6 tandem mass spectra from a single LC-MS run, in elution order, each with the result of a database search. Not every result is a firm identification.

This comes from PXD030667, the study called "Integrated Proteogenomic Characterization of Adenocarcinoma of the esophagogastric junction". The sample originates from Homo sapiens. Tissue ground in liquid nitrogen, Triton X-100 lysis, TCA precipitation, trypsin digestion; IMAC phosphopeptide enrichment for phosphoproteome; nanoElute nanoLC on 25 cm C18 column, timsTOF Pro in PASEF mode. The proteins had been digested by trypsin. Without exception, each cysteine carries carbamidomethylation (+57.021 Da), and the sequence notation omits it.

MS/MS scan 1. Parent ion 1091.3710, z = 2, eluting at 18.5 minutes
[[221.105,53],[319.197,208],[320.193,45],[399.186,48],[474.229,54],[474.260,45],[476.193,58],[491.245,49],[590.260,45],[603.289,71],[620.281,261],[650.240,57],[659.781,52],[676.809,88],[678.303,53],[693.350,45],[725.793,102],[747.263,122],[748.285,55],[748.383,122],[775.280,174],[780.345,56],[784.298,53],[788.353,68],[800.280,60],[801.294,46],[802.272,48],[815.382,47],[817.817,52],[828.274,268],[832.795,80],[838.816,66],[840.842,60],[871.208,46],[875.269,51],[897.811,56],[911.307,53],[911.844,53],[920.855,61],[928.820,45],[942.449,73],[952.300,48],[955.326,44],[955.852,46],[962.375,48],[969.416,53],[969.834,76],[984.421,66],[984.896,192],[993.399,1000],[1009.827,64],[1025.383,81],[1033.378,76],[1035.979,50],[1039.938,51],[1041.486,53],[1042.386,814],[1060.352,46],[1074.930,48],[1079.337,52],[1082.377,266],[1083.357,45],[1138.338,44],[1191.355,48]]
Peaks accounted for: y3 = 319.197 | y5 = 491.245 | y6 = 620.281 | y13-H3PO4++ = 725.793 | y7 = 748.383 | a7 = 800.280 | b7 = 828.274 | b8-H3PO4 = 911.307 | precursor-H3PO4++ = 1042.386 | precursor-H2O++ = 1082.377
Interpretation: [Gln->pyro-Glu]-QYDEDGHT[Phospho]S[Phospho]EEKEGDATK (0.90)
Matched intensity: 34%; Cleavages seen: 5 of 17; Observed mass: 2180.727 Da; Order not fixed by the main ion series: Q1-H7, T8-E11, G14-D15, A16-K18

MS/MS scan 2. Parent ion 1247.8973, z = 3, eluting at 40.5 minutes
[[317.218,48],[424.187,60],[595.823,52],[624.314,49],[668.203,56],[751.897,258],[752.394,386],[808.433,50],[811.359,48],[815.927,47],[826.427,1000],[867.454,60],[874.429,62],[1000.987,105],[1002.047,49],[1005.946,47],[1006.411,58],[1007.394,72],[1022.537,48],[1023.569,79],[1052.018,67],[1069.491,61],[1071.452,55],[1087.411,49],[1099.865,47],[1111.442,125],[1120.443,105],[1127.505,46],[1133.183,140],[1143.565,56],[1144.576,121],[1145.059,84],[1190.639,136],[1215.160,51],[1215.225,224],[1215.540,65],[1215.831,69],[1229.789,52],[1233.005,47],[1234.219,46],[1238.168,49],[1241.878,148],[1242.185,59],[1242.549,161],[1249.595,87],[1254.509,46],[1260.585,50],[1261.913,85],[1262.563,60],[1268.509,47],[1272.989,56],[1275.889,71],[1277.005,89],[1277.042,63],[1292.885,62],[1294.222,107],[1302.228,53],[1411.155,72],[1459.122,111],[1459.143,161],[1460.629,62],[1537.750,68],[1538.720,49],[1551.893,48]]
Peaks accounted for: y3 = 317.218 | y12++ = 595.823 | b6 = 668.203 | y15++ = 751.897 | y15++ 13C = 752.394 | y8-H2O = 808.433 | y16++ = 815.927 | y8 = 826.427 | y20++ = 1000.987 | y10 = 1022.537 | b21-H3PO4++ = 1071.452 | b21-H2O++ = 1111.442 | b21++ = 1120.443 | y23++ = 1143.565 | y12 = 1190.639 | precursor-H3PO4+++ = 1215.225 | precursor-H2O+++ = 1241.878 | y30++ = 1537.750
Interpretation: MSQPGS[Phospho]PS[Phospho]PKTPTPSTPGDTQPNTPAPVPPAEDGIK (0.20); alternatively MSQPGS[Phospho]PSPKT[Phospho]PTPSTPGDTQPNTPAPVPPAEDGIK (0.15); alternatively MSQPGS[Phospho]PSPKTPT[Phospho]PSTPGDTQPNTPAPVPPAEDGIK (0.10); alternatively MS[Phospho]QPGSPS[Phospho]PKTPTPSTPGDTQPNTPAPVPPAEDGIK (0.10)
These differ only in where the modification sits.
Observed mass: 3740.670 Da

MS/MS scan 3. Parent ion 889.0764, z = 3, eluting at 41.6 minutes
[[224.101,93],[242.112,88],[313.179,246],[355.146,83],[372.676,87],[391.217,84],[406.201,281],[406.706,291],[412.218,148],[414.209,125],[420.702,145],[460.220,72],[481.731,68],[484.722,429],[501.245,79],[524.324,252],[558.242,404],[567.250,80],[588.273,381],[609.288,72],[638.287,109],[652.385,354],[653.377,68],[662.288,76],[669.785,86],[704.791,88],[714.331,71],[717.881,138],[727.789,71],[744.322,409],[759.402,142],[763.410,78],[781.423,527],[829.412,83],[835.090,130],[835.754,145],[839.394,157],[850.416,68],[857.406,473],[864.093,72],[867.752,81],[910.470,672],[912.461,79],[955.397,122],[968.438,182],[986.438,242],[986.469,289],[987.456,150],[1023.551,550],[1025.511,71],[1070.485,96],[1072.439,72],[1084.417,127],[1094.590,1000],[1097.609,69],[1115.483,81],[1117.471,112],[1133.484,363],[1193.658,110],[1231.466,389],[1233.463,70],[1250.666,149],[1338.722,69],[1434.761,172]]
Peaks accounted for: int PSG-H2O = 224.101 | int PSG = 242.112 | y7++ = 391.217 | int PSGVA = 412.218 | b3 = 414.209 | b4 = 501.245 | y4 = 524.324 | b10-H3PO4++ = 567.250 | b5 = 588.273 | y6 = 652.385 | y14++ = 717.881 | b13-H2O++ = 727.789 | b7-H3PO4 = 744.322 | y7-H2O = 763.410 | y7 = 781.423 | b16-H3PO4++ = 829.412 | b8-H3PO4 = 857.406 | y8 = 910.470 | y17++ = 912.461 | b8 = 955.397 | b9-H3PO4 = 986.469 | y9 = 1023.551 | b9 = 1084.417 | y10 = 1094.590 | b10-H3PO4 = 1133.484 | y11 = 1193.658 | b10 = 1231.466 | y12 = 1250.666 | y14 = 1434.761
Interpretation: RQESSS[Phospho]SLEM[Oxidation]PSGVALEEGAHVLR (0.40); alternatively RQESSSS[Phospho]LEM[Oxidation]PSGVALEEGAHVLR (0.40); alternatively RQESS[Phospho]SSLEM[Oxidation]PSGVALEEGAHVLR (0.15)
These differ only in where the modification sits.
Observed mass: 2664.207 Da

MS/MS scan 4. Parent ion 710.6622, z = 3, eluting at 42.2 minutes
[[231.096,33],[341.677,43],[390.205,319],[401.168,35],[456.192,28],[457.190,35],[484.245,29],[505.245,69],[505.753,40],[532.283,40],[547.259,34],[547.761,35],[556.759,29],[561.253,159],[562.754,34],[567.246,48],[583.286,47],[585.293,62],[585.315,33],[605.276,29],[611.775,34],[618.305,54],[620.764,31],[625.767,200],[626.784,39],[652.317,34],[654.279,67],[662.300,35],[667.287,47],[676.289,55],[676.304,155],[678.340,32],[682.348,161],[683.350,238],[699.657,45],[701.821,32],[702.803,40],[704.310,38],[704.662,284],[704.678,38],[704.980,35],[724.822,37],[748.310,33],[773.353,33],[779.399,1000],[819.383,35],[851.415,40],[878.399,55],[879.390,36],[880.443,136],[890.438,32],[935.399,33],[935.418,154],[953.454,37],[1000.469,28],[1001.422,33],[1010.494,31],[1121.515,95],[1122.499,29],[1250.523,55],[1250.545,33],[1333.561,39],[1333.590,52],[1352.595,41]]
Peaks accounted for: int ET = 231.096 | y6++ = 341.677 | y7++ = 390.205 | y9++ = 505.245 | b10++ = 561.253 | y5 = 585.293 | b11++ = 625.767 | b12-H2O++ = 667.287 | b12++ = 676.304 | y6 = 682.348 | y12++ = 683.350 | precursor-H2O+++ = 704.662 | precursor-NH3+++ = 704.980 | b13++ = 724.822 | b14++ = 773.353 | y7 = 779.399 | b8 = 878.399 | y8 = 880.443 | b9 = 935.418 | b10 = 1121.515 | b11 = 1250.545 | b12-H2O = 1333.590
Interpretation: KGS[Phospho]PVSEIGWETPPPESPR (0.60); alternatively KGSPVS[Phospho]EIGWETPPPESPR (0.30)
These differ only in where the modification sits.
Observed mass: 2128.965 Da

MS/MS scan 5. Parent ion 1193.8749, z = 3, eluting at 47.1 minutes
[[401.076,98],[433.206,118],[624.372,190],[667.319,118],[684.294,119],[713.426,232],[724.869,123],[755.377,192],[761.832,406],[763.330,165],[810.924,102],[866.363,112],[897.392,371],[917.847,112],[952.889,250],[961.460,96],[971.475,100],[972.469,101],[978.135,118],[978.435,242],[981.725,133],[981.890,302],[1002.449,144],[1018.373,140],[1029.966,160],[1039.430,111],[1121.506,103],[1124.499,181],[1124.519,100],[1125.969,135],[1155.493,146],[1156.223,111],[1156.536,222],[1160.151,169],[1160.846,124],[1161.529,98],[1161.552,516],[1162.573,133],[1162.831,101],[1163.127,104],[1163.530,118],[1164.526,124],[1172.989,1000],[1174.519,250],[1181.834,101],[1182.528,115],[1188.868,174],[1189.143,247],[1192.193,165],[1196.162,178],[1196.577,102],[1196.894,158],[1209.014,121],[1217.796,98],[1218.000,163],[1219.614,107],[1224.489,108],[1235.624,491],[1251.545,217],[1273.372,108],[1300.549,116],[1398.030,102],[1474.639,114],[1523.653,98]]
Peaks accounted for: y3 = 433.206 | y13++ = 761.832 | y16++ = 897.392 | y8 = 978.435 | b23++ = 1121.506 | y9 = 1164.526 | y21++ = 1172.989 | b13 = 1235.624 | y10 = 1251.545
Interpretation: EAKPGAAEPEVGVPSSLS[Phospho]PSSPSSSWTETDVEER (0.55); alternatively EAKPGAAEPEVGVPSS[Phospho]LSPSSPSSSWTETDVEER (0.20); alternatively EAKPGAAEPEVGVPS[Phospho]SLSPSSPSSSWTETDVEER (0.15)
These differ only in where the modification sits.
Observed mass: 3578.603 Da

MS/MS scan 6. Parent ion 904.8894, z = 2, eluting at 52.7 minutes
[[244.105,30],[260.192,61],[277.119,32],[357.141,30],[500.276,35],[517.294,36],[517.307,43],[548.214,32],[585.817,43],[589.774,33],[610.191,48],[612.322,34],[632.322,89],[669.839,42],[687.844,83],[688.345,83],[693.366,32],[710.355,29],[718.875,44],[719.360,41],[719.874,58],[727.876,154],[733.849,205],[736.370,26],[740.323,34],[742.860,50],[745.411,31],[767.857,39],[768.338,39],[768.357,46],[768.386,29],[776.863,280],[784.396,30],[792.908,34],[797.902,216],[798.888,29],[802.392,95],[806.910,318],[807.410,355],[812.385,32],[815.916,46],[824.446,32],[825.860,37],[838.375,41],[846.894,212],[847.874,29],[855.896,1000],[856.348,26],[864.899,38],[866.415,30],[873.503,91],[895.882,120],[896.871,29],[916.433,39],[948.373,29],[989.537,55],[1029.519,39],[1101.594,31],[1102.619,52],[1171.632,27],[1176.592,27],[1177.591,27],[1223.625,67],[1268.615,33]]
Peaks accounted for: y2 = 260.192 | y4-NH3 = 500.276 | y4 = 517.294 | y10-H3PO4++ = 585.817 | b6-H3PO4 = 610.191 | y5 = 632.322 | y12-H3PO4++ = 693.366 | y12-NH3++ = 733.849 | y6 = 745.411 | y13-H3PO4++ = 776.863 | y14-H3PO4++ = 812.385 | y13++ = 825.860 | precursor-H3PO4++ = 855.896 | y7 = 873.503 | precursor-H2O++ = 895.882 | y9 = 1101.594 | y10 = 1268.615
Interpretation: SAS[Phospho]QSS[Phospho]LDKLDQELK (0.80); alternatively SASQS[Phospho]S[Phospho]LDKLDQELK (0.15)
These differ only in where the modification sits.
Observed mass: 1807.764 Da